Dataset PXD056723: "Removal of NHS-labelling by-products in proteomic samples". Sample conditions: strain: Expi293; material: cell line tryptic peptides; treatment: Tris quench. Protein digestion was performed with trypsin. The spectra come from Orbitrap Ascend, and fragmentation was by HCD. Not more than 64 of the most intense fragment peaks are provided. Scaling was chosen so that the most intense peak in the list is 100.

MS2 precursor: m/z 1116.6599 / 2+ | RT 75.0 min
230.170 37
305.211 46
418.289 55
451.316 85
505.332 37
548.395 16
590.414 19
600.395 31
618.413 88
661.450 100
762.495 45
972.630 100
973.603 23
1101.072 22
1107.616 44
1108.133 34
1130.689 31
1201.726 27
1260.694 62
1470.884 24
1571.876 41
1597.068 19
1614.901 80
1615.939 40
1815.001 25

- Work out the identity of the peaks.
  y1 +K[+304.2071]	451.32
y3 +PL	661.45
y4 +T	762.50
y6 +PI	972.63
y8 +GT	1130.69
y9 +A	1201.73
y13	1614.90
y15 +SL	1815.00
b1 +[+304.2071]-I	418.29
b2 +S	505.33
b3 +L	618.41
b10	1260.69
b13 +PIT	1571.88
b3-18	600.40
a3	590.41
parent-17^2	1108.13
intact tag	305.21

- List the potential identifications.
  [+304.2071]-ISLPGQMAGTPITPLK[+304.2071]
Probability correct: 0.99
Other possibilities: none close

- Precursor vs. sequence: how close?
  The calculated m/z is 1116.6677, so the error is -7.0 ppm.

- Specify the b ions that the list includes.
  b1, b2, b3, b10 and b13.